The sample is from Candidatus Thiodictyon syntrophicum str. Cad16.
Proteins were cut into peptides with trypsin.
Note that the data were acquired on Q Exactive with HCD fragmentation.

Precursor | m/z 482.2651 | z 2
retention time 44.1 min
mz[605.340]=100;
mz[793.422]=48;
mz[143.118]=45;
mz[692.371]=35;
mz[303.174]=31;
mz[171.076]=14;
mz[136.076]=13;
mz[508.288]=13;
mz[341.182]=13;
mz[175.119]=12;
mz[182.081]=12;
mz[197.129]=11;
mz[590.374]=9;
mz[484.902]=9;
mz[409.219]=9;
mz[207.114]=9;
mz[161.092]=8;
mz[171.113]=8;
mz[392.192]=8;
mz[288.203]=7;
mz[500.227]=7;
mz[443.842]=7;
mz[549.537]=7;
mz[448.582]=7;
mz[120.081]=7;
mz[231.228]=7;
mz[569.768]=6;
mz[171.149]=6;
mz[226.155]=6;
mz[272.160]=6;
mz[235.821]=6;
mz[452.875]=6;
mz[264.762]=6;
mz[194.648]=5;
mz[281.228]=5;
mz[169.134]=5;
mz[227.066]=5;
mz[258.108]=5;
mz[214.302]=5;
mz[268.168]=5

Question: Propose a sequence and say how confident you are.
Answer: GLTSPVFSR [almost certain, 99%]

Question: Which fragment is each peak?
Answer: 120.081 (Imm-F), 143.118 (a2+), 169.134 (int. PV-CO), 171.113 (b2+), 175.119 (y1+), 197.129 (int. PV), 272.160 (b3+), 303.174 (y5++), 341.182 (b4-H2O+), 392.192 (y3-NH3+), 409.219 (y3+), 508.288 (y4+), 605.340 (y5+), 692.371 (y6+), 793.422 (y7+)

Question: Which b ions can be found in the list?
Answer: b2 and b3.

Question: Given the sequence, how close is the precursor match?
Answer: Using the theoretical m/z of 482.2665, one obtains an error of -3.0 ppm.

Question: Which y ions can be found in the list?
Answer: y1, y3, y4, y5, y6 and y7.

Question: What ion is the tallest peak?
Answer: The ion y5+ gives the peak at m/z 605.340; it corresponds to the last 5 residues (PVFSR), charge 1+.